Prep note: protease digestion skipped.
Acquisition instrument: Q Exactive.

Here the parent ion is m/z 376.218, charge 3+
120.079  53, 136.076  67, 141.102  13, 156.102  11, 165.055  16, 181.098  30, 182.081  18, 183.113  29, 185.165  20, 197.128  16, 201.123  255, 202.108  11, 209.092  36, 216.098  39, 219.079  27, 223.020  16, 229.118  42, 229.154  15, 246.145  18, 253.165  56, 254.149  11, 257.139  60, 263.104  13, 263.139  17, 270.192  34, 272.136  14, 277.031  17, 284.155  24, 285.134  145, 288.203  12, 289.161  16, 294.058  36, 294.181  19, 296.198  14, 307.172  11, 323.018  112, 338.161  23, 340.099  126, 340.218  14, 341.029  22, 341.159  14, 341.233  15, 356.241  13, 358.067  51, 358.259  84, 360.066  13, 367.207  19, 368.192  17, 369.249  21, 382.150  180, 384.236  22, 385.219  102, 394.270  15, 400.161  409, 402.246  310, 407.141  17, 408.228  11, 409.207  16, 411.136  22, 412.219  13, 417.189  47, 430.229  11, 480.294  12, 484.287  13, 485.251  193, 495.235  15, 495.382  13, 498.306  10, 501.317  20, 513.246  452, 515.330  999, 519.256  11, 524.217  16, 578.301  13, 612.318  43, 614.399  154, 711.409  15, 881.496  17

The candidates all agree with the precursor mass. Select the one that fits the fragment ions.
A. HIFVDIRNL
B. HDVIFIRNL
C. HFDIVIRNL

Candidate C. b and y ion matches: 5 for A, 5 for B and 9 for C.

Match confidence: 0.99
Peak labels:
246.145: y2+
402.246: y3+
515.330: y4+
614.399: y5+
285.134: b2+
400.161: b3+
513.246: b4+
612.318: b5+
881.496: b7+
229.118: y2-NH3+
384.236: y3-H2O+
385.219: y3-NH3+
498.306: y4-NH3+
382.150: b3-H2O+
495.235: b4-H2O+
257.139: a2+
485.251: a4+
263.104: FD internal
270.192: IR internal
120.079: imm. F